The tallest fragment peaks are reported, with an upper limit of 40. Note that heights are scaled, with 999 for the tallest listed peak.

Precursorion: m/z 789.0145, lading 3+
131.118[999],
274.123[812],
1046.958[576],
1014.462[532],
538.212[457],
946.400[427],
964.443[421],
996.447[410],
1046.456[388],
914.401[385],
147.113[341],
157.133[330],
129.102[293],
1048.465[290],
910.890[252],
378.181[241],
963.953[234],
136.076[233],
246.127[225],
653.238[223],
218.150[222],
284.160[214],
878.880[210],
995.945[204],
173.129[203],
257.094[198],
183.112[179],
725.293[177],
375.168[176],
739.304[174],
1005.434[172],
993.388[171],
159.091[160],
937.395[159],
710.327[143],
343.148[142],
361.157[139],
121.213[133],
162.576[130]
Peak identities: b2 = 274.123; y18 2+ iso1 = 1046.958; y18-CH4SO 2+ = 1014.462; y4 = 538.212; y16 2+ = 946.400; y17 2+ iso1 = 996.447; y18 2+ = 1046.456; b16 2+ = 914.401; y1 = 147.113; y1-H2O = 129.102; y15 2+ = 910.890; y3 = 378.181; Y immonium = 136.076; a2 = 246.127; y5 = 653.238; y2 = 218.150; y15-CH4SO 2+ = 878.880; y17 2+ = 995.945; b3 = 375.168; y16-H2O 2+ = 937.395; y3-NH3 = 361.157
Candidate sequences: {"LC(cam)TVATLRETYGEM(ox)ADC(cam)C(cam)AK": "90%"}
Monoisotopic mass: 2364.0218 Da
Precursor mass error: -0.1 ppm
Share of listed intensity explained: 61%
Order not fixed by the main ion series: L1-C2, T6-A15

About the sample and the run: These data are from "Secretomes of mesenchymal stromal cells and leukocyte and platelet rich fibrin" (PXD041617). The sample was prepared from Homo sapiens. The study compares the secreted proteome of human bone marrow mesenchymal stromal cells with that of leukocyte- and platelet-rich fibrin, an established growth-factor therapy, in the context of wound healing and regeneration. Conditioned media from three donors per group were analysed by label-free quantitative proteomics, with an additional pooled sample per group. Sample details: material: L-PRF conditioned medium; extract: conditioned medium, 3 kDa ultrafiltration. The enzyme used for digestion was trypsin. Instrument: LTQ Orbitrap Elite; fragmentation: HCD.